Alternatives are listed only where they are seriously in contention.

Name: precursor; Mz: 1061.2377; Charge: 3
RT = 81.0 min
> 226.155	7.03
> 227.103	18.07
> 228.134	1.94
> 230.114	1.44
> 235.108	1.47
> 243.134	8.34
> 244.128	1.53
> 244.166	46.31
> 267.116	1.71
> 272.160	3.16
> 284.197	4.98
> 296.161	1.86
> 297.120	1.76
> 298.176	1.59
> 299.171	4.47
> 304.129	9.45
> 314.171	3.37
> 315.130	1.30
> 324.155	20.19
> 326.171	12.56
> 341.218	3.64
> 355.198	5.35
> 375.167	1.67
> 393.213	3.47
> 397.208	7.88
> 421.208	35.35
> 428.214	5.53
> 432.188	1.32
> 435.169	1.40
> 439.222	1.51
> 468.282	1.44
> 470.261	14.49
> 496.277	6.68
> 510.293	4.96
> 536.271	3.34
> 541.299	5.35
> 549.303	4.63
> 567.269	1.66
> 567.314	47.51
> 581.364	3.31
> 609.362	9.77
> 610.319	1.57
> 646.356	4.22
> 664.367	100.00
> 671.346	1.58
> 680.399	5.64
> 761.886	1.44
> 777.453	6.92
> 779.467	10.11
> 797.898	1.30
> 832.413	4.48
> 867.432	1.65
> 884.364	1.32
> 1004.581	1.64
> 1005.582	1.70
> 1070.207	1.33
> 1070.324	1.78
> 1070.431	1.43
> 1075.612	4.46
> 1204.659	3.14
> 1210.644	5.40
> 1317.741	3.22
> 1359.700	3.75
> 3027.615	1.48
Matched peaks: 244.166 y2 | 470.261 y4 | 567.314 y5 | 664.367 y6 | 777.453 y7 | 1004.581 y9 | 1075.612 y10 | 1204.659 y11 | 1317.741 y12 | 284.197 b3 | 510.293 b5 | 609.362 b6 | 680.399 b7 | 779.467 b8 | 1359.700 b13 | 226.155 y2-H2O | 355.198 y3-H2O | 549.303 y5-H2O | 646.356 y6-H2O | 1210.644 b12-H2O | 581.364 a6 | 227.103 int. PE | 228.134 int. NL | 230.114 int. ASA | 235.108 int. SF | 243.134 int. LE | 272.160 int. SAI | 296.161 int. LEA-H2O | 297.120 int. EAN-H2O | 299.171 int. ANL | 314.171 int. LEA | 315.130 int. EAN | 324.155 int. PPE | 326.171 int. PEV | 341.218 int. NLL | 397.208 int. GLPE | 421.208 int. PPPE | 428.214 int. LEAN | 496.277 int. PEVAV | 610.319 int. PEVAVN | 1005.582 y9 13C
Candidate: LGLPEVAVNSFTMYASAILEANLLPPPEPK [confident]
Monoisotopic mass: 3180.6781 Da; Precursor error: +4.1 ppm; Backbone bonds with an ion: 15 of 29; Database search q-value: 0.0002

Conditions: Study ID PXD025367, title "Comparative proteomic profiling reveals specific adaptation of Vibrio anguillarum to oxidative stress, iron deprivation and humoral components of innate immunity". The sample is from Vibrio anguillarum. Protease for the digest: trypsin. Fragmentation was carried out by HCD, with Q Exactive as the instrument.